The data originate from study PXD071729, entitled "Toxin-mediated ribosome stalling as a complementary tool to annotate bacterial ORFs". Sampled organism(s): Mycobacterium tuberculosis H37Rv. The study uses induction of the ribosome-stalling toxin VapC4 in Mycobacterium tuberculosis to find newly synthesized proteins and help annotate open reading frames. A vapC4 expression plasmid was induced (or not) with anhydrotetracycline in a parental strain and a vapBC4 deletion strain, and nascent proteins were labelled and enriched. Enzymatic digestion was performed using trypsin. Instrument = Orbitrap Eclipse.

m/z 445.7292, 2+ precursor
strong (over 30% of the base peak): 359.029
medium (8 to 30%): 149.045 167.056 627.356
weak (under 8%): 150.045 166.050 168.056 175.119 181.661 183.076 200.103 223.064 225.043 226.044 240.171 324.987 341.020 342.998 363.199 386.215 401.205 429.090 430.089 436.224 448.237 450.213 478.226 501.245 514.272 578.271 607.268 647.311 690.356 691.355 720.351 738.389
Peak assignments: y5-64 = 627.356, y5 = 691.355, b2 = 200.103, y4-64 = 514.272, y4 = 578.271, b2-17 = 183.076, y1 = 175.119, y3-64 = 386.215, y3 = 450.213
Peptide: AQLQQM[Oxidation]R
Certainty: good
Modifications: oxidation on M6
Theoretical neutral mass: 889.4440 Da
Explained intensity: 17%
Backbone bonds with an ion: 4 of 6
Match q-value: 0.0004
Precursor neutral mass: 889.444 Da
Order taken from the database: A1-Q2, Q5-M6